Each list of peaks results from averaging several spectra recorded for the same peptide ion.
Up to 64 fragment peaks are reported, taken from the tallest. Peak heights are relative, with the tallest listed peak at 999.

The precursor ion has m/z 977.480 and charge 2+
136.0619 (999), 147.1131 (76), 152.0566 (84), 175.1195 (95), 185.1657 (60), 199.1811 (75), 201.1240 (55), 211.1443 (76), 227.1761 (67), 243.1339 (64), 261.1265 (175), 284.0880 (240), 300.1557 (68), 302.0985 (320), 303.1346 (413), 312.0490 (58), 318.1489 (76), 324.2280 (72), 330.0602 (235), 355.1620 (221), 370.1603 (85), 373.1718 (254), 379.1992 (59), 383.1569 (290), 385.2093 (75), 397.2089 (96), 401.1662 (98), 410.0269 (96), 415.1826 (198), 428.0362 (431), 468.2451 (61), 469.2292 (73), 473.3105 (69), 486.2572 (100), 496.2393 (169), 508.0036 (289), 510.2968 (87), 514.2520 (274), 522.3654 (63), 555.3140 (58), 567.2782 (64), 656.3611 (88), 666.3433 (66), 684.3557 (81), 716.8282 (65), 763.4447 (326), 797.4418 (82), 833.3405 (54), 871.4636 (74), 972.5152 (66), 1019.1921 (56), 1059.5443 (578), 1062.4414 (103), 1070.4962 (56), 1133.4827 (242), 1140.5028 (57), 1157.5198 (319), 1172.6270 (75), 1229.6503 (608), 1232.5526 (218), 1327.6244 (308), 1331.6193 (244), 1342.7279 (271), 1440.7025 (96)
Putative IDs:
#1 EGDVLLGISTS(ph)GNSANVIK, probability 0.45
#2 EGDVLLGISTSGNS(ph)ANVIK, probability 0.40
#3 EGDVLLGIST(ph)SGNSANVIK, probability 0.10
The doubt is over which residue is modified.
Source protein: Phosphoheptose isomerase (gmhA, P63224)
Position in protein: 111-129
Peak assignments (top candidate): [(147.1131, "y1"), (199.1811, "internal-LL-CO"), (201.1240, "internal-IS"), (227.1761, "internal-LL"), (284.0880, "b3-H2O"), (302.0985, "b3"), (373.1718, "a4"), (383.1569, "b4-H2O"), (385.2093, "internal-GDVL"), (401.1662, "b4"), (473.3105, "y4"), (486.2572, "a5"), (496.2393, "b5-H2O"), (514.2520, "b5"), (656.3611, "a7"), (666.3433, "b7-H2O"), (684.3557, "b7"), (797.4418, "b8"), (871.4636, "y9-H3PO4"), (972.5152, "y10-H3PO4"), (1059.5443, "y11-H3PO4"), (1070.4962, "y10"), (1140.5028, "y11-NH3"), (1157.5198, "y11"), (1172.6270, "y12-H3PO4"), (1229.6503, "y13-H3PO4"), (1327.6244, "y13"), (1342.7279, "y14-H3PO4"), (1440.7025, "y14")]

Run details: This one is from Escherichia coli. Fragmentation | HCD.